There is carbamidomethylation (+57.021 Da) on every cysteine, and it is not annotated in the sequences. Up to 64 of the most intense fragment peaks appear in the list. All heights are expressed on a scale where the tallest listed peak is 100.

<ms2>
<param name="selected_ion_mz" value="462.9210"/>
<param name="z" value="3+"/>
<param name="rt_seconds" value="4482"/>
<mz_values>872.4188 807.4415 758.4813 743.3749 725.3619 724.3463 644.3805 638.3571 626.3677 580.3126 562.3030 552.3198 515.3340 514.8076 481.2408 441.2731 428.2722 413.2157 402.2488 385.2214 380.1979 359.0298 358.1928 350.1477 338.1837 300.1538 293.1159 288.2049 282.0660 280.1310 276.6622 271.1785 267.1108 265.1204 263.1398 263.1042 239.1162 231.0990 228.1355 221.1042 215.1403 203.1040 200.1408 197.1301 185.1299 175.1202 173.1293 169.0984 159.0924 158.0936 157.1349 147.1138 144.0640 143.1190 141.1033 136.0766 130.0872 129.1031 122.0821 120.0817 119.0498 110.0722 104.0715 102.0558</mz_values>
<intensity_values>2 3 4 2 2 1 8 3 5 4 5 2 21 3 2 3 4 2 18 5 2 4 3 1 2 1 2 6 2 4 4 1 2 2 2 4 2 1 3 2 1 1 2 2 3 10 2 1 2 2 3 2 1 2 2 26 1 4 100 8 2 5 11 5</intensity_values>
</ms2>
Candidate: LEHTVYELNIR
Conf.: 0.99
Mods: none
Elemental formula: C62H99N17O19
Calculated monoisotopic mass: 1385.7303 Da
Measured neutral mass: 1385.741 Da
Residues whose order the peaks leave open: L1-H3
Explained peaks: imm E at 102.0558, imm H at 110.0722, imm Y at 136.0766, y_1-NH3 at 158.0936, y_1 at 175.1202, a_2 at 215.1403, y_2-NH3 at 271.1785, y_2 at 288.2049, HTV internal at 338.1837, b_3 at 380.1979, y_3-NH3 at 385.2214, y_3 at 402.2488, b_4 at 481.2408, y_4 at 515.3340, a_5 at 552.3198, b_5-H2O at 562.3030, b_5 at 580.3126, y_5-H2O at 626.3677, y_5 at 644.3805, b_6-H2O at 725.3619, b_6 at 743.3749, y_6 at 807.4415, b_7 at 872.4188

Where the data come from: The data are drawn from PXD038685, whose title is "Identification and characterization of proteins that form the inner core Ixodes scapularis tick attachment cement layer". Species in the dataset: Ixodes scapularis and Oryctolagus cuniculus. Recorded for this sample: extract: urea protein extract, trypsin digest. The proteins had been digested by trypsin. Recorded on Q Exactive HF.